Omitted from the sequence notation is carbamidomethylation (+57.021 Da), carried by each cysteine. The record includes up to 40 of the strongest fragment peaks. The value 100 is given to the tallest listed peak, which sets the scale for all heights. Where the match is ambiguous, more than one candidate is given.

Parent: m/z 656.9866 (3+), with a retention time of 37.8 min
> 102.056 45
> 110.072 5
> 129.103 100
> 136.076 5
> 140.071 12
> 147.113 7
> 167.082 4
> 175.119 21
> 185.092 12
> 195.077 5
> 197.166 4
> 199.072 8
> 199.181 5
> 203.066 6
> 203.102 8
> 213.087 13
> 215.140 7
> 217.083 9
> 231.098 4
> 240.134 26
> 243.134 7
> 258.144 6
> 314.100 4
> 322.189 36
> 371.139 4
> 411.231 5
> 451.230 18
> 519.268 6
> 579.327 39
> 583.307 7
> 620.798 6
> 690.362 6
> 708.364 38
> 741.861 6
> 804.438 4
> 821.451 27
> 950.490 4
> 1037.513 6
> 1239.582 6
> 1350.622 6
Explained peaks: 175.119 y1, 322.189 y2, 451.230 y3, 579.327 y4, 708.364 y5, 821.451 y6, 411.231 y6(2+), 950.490 y7, 1037.513 y8, 519.268 y8(2+), 1239.582 y10, 231.098 b2, 690.362 y5-18, 804.438 y6-17, 1350.622 y11-18, 213.087 b2-18, 583.307 b5-18, 102.056 a1, 203.102 a2, 199.072 int(ES-18), 203.066 int(SD), 215.140 int(IE-28), 217.083 int(ES), 240.134 int(EK-18), 243.134 int(IE), 258.144 int(EK)
Suggested sequence: ETEKIESDSELEKEFR
Probability correct: 99%
Modifications: none; Molecular formula: C83H133N21O34; Precursor mass error: +2.8 ppm; Backbone bonds with an ion: 10 of 15; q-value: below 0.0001; Protein match: 5'-nucleotidase, C-terminal domain protein (Modular protein) (FUT82_02800, A0A0B7GW18); Location: 336-351; Measured neutral mass: 1967.938 Da

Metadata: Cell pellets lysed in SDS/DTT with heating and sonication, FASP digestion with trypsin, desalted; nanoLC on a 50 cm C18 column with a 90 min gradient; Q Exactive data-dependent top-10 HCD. Conditions of this sample: material: cell pellet. Cleavage enzyme: trypsin. Mass spectrometer used: Q Exactive.